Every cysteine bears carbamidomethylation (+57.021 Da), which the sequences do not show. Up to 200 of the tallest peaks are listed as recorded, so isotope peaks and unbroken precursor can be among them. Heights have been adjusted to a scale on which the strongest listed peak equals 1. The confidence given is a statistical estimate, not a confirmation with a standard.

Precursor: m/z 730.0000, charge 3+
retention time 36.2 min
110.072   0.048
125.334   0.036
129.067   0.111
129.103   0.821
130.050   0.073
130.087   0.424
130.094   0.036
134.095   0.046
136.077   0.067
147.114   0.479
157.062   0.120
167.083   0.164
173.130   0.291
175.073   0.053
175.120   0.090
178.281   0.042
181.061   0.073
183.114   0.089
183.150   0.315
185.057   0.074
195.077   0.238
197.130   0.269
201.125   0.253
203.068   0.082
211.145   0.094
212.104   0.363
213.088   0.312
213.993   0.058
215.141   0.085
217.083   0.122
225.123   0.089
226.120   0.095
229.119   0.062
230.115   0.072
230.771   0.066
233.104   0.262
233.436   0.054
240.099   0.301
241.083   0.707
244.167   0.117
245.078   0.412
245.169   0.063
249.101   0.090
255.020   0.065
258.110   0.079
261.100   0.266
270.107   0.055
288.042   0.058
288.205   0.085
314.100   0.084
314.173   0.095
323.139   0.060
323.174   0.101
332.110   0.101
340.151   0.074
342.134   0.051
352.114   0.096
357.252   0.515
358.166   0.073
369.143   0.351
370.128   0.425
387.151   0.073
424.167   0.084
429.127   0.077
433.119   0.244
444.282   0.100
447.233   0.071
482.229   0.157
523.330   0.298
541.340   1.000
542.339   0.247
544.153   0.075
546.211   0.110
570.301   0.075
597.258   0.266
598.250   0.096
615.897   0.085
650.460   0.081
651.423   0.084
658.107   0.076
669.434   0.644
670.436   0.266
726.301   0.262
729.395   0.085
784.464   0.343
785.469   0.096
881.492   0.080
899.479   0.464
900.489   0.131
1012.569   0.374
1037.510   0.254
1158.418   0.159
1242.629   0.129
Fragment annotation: y(5) at 541.34, y(1)-H2O at 129.10, b(2)-NH3 at 241.08, y(6) at 669.43, y(3) at 357.25, y(1) at 147.11, y(8) at 899.48, b(3)-NH3 at 370.13, y(1)-NH3 at 130.09, int(DE) at 245.08, y(9) at 1012.57, b(3)-H2O at 369.14, y(7) at 784.46, int(PI-CO) at 183.15, b(2)-H2O at 240.10, y(5)-H2O at 523.33, b(5)-H2O at 597.26, y(6) M+1 at 670.44, b(6)-H2O at 726.30, int(ID-CO) at 201.13, y(5) M+1 at 542.34, b(10)-H2O at 1158.42, b(4)-H2O at 482.23, y(8) M+1 at 900.49, y(11) at 1242.63, int(ES) at 217.08, int(DES) at 332.11, y(4) at 444.28, b(5)-NH3 at 598.25, y(7) M+1 at 785.47, int(PI) at 211.15, y(6)-H2O at 651.42, int(DES-H2O) at 314.10, int(SD) at 203.07, y(8)-H2O at 881.49, b(2) at 258.11, int(EID-H2O) at 340.15, int(SD-H2O) at 185.06, b(3) at 387.15, int(EID) at 358.17, a(2) at 230.12, int(ID) at 229.12, int(SD-CO) at 175.07
Possible sequences: {"QEEIDESDDDLDDKPSPIK": "99%"}
Elemental formula: C90H142N22O41 | Theoretical neutral mass: 2186.9703 Da | Intensity explained: 66% | Cleavages seen: 11 of 18 | Protein: Arf-GAP with SH3 domain, ANK repeat and PH domain-containing protein 1 (ASAP1, Q9ULH1) | Position in protein: 711-729

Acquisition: Sample: Homo sapiens. Protein cleavage by trypsin. Note that fragmentation was by HCD.